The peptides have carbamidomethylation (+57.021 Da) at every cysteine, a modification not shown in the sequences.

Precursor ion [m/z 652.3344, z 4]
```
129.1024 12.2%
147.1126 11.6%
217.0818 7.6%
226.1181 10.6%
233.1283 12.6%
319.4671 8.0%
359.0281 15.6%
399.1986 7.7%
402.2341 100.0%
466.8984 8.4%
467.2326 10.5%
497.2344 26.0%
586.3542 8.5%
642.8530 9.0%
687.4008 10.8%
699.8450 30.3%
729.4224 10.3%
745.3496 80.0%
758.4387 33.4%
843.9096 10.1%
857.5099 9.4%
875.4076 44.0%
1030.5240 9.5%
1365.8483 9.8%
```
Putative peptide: KKDLTM(ox)IM(ox)AAHGCPYVATAIPGTK, 90%
Chemical formula: C113H188N30O34S3
Theoretical neutral mass: 2605.3066 Da
Cleavages seen: 8 of 23
Measured neutral mass: 2605.308 Da
Order not fixed by the main ion series: D3-T5, M6-C13, P14-Y15, T18-I20, P21-T23
Identified fragments: 129.1024 is b2(2+), 147.1126 is y1, 402.2341 is y4, 497.2344 is b13(3+), 586.3542 is b5, 687.4008 is y7, 745.3496 is b13(2+), 758.4387 is y8, 857.5099 is y9, 875.4076 is b15(2+)

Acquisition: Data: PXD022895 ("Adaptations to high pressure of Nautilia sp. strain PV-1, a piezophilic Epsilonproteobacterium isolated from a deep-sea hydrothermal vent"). Origin (species): Nautilia sp. PV-1. The sample: strain: PV-1; material: cells; genome: NZ_CP026530. Enzyme used for proteolysis: trypsin. MS used: Q Exactive HF.